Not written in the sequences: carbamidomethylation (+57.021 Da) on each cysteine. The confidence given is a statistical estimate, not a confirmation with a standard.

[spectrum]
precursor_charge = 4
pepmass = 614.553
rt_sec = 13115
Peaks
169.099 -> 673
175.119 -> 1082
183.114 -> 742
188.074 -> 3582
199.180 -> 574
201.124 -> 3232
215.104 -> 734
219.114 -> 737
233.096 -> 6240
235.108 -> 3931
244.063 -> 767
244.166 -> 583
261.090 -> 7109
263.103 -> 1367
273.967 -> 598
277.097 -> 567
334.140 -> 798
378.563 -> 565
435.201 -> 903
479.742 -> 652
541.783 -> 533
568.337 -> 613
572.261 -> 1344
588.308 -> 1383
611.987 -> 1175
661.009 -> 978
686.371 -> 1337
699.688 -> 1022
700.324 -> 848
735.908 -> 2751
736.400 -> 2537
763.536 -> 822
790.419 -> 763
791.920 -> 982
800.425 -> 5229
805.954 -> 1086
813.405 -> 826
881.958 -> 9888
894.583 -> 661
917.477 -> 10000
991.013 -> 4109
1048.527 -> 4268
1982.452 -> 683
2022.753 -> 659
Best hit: MEVDFAYEVFRAALIQHMER 0.99
Calculated mass: 2454.1824 Da
Explained intensity: 76%
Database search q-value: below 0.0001
Species: Mus musculus
Measured neutral mass: 2454.183 Da
Residues the ladder does not order: M1-E2, F10-L14, M18-E19
What each peak is: 175.119 [y1], 435.201 [y3], 572.261 [y4], 700.324 [y5], 813.405 [y6], 686.371 [y11++], 735.908 [y12++], 800.425 [y13++], 881.958 [y14++], 588.308 [y14+++], 917.477 [y15++], 611.987 [y15+++], 991.013 [y16++], 661.009 [y16+++], 1048.527 [y17++], 261.090 [b2], 791.920 [y13-NH3++], 233.096 [a2], 215.104 [internal VD], 219.114 [internal FA], 235.108 [internal AY], 263.103 [internal DF], 334.140 [internal DFA]

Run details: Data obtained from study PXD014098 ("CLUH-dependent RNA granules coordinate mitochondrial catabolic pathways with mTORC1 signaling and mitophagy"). The sample derives from Mus musculus. Recorded for this sample: material: primary hepatocytes; genotype: liver-specific Cluh knockout. For digestion, trypsin was used. MS instrument: Q Exactive | fragmentation: HCD.